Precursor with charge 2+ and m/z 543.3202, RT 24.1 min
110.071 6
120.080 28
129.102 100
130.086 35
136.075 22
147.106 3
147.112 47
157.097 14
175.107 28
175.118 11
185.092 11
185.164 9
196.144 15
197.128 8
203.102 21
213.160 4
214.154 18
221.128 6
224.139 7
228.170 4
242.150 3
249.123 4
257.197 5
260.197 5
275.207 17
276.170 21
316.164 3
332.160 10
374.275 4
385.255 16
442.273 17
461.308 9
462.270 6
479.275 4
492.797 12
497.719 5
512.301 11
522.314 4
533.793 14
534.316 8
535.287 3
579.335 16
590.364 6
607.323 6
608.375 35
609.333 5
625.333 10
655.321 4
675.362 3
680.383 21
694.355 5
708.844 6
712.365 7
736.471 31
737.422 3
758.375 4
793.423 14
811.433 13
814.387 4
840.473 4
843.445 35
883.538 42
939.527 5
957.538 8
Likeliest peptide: TTFKFSVKK
Confidence: very strong
Mods: none | Formula: C52H84N12O13 | Precursor error: -2.1 ppm | Explained intensity: 65% | Bond coverage: 8 of 8 | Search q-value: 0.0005 | Neutral mass: 1084.626 Da
Ion assignments: {"y1": 147.11, "y2": 275.21, "y3": 374.28, "y4": 461.31, "y5": 608.38, "y6": 736.47, "y7": 883.54, "y7²⁺": 442.27, "y8²⁺": 492.80, "b2": 203.10, "b5": 625.33, "b6": 712.37, "b7": 811.43, "b8": 939.53, "y1-H2O": 129.10, "y1-NH3": 130.09, "y2-H2O": 257.20, "y5-H2O": 590.36, "b2-H2O": 185.09, "b3-H2O": 332.16, "b5-H2O": 607.32, "b6-H2O": 694.36, "b7-H2O": 793.42, "a2": 175.11, "precursor-H2O²⁺": 534.32, "internal TF-CO": 221.13, "internal VK": 228.17, "internal TF": 249.12, "internal FK": 276.17, "internal KFSV": 462.27, "F immonium": 120.08}
Likely co-fragmented peptide: QIYTGHPLR [z=2] - y1 175.12, b2 242.15, y3 385.26, y4 522.31, y5 579.34, y6 680.38, y7 843.45

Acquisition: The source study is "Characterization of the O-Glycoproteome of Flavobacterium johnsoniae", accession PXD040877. The sample derives from Flavobacterium johnsoniae UW101. The sample: strain: UW101; extract: SDS-PAGE gel bands, trypsin digest. Digestion protease: trypsin. The instrument in this experiment was Orbitrap Fusion Lumos.